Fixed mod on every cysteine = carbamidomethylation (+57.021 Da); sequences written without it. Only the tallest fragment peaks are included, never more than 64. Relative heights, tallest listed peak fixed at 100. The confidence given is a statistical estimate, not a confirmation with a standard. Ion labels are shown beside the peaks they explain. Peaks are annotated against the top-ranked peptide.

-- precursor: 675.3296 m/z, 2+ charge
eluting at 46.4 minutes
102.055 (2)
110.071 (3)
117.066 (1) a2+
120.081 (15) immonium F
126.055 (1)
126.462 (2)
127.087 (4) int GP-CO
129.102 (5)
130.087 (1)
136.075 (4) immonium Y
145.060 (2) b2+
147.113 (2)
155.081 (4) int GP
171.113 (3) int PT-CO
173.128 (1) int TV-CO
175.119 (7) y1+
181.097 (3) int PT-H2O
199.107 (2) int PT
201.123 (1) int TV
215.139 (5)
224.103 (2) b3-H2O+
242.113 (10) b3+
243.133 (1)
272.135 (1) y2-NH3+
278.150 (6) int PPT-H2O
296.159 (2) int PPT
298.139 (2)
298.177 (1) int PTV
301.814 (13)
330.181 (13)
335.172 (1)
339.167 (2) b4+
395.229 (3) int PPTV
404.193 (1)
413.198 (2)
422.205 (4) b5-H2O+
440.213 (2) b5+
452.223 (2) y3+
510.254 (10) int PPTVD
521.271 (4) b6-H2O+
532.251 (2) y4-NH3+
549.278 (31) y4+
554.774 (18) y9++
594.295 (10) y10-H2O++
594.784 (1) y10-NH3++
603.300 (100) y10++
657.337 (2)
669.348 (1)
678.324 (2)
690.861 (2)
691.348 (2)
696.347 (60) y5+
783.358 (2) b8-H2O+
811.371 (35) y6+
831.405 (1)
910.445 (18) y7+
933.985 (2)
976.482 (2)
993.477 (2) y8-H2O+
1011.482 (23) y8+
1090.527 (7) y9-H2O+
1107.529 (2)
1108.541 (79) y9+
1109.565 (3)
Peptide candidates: {"SGPPTVDFPYNR": 0.99}
Modifications: none
Elemental formula: C61H88N16O19
Error: +2.6 ppm
Share of listed intensity explained: 87%
Bond coverage: 9 of 11
Neutral mass: 1348.645 Da

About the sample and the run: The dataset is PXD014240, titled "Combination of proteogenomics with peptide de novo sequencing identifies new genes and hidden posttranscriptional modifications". The sample material stems from Sordaria macrospora. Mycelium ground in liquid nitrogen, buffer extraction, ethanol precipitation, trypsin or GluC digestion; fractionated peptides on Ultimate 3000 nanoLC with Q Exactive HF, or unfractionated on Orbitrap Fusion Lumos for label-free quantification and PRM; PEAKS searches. Conditions of this sample: strain: R19027 (wild type); genotype: wild type; genome: PRJNA391581; material: mycelium; time: 7 days; medium: BMM liquid medium; method: trypsin digestion, pH 8. The sample was digested using trypsin.